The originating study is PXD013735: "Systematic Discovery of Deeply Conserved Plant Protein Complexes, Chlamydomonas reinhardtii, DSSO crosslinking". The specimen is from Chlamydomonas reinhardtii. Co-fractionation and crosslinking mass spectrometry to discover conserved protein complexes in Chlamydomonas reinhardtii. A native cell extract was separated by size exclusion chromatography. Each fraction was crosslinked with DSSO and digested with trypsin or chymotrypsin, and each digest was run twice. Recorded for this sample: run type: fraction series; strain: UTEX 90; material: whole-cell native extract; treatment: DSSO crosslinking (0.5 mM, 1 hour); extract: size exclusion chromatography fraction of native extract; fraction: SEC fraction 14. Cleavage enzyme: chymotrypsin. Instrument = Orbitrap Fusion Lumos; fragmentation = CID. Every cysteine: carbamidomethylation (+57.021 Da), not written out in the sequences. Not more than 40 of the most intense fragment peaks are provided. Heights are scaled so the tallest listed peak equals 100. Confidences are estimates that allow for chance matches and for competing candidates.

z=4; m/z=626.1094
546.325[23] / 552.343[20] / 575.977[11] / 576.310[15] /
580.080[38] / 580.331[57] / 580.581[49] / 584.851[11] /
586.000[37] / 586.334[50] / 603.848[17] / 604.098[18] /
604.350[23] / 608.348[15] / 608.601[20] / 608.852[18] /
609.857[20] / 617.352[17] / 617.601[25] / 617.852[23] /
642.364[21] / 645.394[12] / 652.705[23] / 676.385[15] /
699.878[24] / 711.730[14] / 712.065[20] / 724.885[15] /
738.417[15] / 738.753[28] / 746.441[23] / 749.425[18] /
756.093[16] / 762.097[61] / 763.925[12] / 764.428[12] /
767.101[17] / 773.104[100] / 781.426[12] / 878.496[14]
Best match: AIAIKKVSELDDDKTKTVASVAKA, 0.99
Error: -1.1 ppm
Bonds covered: 16 of 23
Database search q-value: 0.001
Protein: Uncharacterized protein (CHLRE_06g272850v5, A8HVP7)
Precursor neutral mass: 2500.408 Da
Peak labels: 546.325 is y6, 552.343 is y11 2+, 580.080 is y22 4+, 580.331 is y22 4+ isotope, 580.581 is y22 4+ 2nd isotope, 584.851 is b11 2+, 586.000 is b16 3+, 586.334 is b16 3+ isotope, 608.348 is y23 4+, 608.601 is y23 4+ isotope, 608.852 is y23 4+ 2nd isotope, 609.857 is y12 2+, 642.364 is b12 2+, 645.394 is y7, 652.705 is b18 3+, 676.385 is b19 3+, 699.878 is b13 2+, 711.730 is y20 3+, 712.065 is y20 3+ isotope, 724.885 is y14 2+, 738.417 is b21 3+, 738.753 is b21 3+ isotope, 746.441 is y8, 749.425 is y21 3+, 762.097 is b22 3+, 763.925 is b14 2+, 764.428 is b14 2+ isotope, 773.104 is y22 3+, 781.426 is y15 2+, 878.496 is b16 2+